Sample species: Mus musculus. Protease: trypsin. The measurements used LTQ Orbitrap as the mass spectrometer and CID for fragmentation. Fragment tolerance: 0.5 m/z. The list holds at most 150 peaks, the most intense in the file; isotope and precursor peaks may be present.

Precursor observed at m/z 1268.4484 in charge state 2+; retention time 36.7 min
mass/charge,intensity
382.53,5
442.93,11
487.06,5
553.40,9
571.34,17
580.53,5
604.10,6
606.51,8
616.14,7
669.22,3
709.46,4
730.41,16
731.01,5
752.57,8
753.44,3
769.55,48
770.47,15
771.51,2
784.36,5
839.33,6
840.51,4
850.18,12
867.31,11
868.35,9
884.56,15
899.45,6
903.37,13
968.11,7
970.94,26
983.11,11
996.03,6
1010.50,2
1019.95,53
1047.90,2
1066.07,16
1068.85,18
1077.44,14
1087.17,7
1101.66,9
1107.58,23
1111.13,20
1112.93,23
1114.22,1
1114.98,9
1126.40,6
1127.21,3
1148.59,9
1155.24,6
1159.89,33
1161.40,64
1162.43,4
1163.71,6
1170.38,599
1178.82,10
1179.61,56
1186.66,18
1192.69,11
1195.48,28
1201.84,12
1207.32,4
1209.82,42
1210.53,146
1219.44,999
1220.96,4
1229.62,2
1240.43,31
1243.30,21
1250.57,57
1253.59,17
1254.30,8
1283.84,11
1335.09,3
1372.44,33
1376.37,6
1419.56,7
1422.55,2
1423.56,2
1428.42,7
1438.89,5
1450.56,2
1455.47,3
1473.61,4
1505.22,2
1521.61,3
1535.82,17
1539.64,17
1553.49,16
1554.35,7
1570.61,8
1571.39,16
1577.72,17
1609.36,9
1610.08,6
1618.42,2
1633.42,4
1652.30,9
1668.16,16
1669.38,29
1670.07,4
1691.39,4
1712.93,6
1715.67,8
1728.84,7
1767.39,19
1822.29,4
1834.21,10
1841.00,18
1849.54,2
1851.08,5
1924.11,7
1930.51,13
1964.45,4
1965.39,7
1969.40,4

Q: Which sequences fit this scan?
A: FHDS(ph)EGDDT(ph)EETEDYRQFR [90%]; FHDS(ph)EGDDTEET(ph)EDYRQFR [10%]

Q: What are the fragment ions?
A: y5 (769.55), y9 (1243.30), y10 (1372.44), y16-H3PO4^2 (1019.95), b14-H3PO4 (1669.38), prec-H3PO4^2 (1219.44), y5 iso1 (770.47)

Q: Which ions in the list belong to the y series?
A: y5, y9 and y10.